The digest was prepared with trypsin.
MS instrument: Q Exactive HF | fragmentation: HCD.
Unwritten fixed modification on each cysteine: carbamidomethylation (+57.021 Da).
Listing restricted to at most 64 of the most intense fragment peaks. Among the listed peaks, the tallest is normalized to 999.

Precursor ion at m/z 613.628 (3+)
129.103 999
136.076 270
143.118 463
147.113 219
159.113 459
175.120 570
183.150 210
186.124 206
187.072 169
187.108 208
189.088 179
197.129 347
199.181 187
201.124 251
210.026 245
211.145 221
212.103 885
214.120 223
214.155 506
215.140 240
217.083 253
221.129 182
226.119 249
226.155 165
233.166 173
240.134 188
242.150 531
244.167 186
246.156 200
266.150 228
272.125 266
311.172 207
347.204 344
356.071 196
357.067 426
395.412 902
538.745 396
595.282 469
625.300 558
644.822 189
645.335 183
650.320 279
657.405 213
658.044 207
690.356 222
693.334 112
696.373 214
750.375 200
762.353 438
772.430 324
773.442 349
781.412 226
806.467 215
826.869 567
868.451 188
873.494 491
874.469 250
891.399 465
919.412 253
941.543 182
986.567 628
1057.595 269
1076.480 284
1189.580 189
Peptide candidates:
1) [-17.0265]-QLDPNVIGQEHYDTAR (very high, 99%)
Modified residues: cyclisation to pyroglutamate on the N-terminus; Formula: C79H119N23O28; Theoretical neutral mass: 1837.8595 Da; Cleavages seen: 10 of 15; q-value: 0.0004; Stretches of unproven order: Q1-D3, P4-N5, G8-Q9, Y12-D13
Assigned peaks:
129.103 999 ?
136.076 270 imm Y
143.118 463 ?
147.113 219 ?
159.113 459 ?
175.120 570 y1
183.150 210 ?
186.124 206 ?
187.072 169 ?
187.108 208 ?
189.088 179 ?
197.129 347 a2
199.181 187 ?
201.124 251 ?
210.026 245 ?
211.145 221 ?
212.103 885 ?
214.120 223 ?
214.155 506 ?
215.140 240 ?
217.083 253 ?
221.129 182 ?
226.119 249 ?
226.155 165 ?
233.166 173 ?
240.134 188 ?
242.150 531 ?
244.167 186 ?
246.156 200 y2
266.150 228 ?
272.125 266 ?
311.172 207 PNV internal
347.204 344 y3
356.071 196 ?
357.067 426 ?
395.412 902 ?
538.745 396 y9++
595.282 469 y10++
625.300 558 y5
644.822 189 y11++
645.335 183 ?
650.320 279 b6
657.405 213 ?
658.044 207 ?
690.356 222 ?
693.334 112 y12-NH3++
696.373 214 ?
750.375 200 y13++
762.353 438 y6
772.430 324 ?
773.442 349 ?
781.412 226 ?
806.467 215 ?
826.869 567 ?
868.451 188 ?
873.494 491 ?
874.469 250 ?
891.399 465 y7
919.412 253 ?
941.543 182 ?
986.567 628 ?
1057.595 269 ?
1076.480 284 y9
1189.580 189 y10